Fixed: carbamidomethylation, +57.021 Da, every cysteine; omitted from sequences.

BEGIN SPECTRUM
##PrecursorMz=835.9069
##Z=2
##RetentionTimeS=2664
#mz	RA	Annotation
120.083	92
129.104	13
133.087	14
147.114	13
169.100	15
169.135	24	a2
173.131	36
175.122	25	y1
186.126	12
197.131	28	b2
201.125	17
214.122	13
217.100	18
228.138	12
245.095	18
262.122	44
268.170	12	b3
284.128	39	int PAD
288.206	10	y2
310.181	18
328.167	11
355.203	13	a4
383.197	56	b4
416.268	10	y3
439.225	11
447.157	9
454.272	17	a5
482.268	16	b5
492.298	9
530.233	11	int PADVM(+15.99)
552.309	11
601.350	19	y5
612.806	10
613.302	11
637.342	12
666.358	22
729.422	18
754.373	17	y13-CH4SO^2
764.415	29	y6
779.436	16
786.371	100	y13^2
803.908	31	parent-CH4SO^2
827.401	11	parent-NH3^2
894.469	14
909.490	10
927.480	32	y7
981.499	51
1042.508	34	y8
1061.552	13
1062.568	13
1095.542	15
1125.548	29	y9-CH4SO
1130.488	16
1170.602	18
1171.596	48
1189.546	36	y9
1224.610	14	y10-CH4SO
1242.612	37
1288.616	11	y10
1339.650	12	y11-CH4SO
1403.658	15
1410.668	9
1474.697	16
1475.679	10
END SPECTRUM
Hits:
  VPADVM(+15.99)DYYNAQIR (0.99)
Formula: C73H111N19O24S; Theoretical neutral mass: 1669.7770 Da; Explained intensity: 46%; Cleavages seen: 12 of 13; Species: Carnobacterium maltaromaticum; Precursor neutral mass: 1669.799 Da

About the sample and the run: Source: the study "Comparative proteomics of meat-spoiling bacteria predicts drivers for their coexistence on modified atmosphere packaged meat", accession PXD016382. Proteolysis: trypsin. Mass spectrometer Q Exactive HF-X, fragmentation HCD.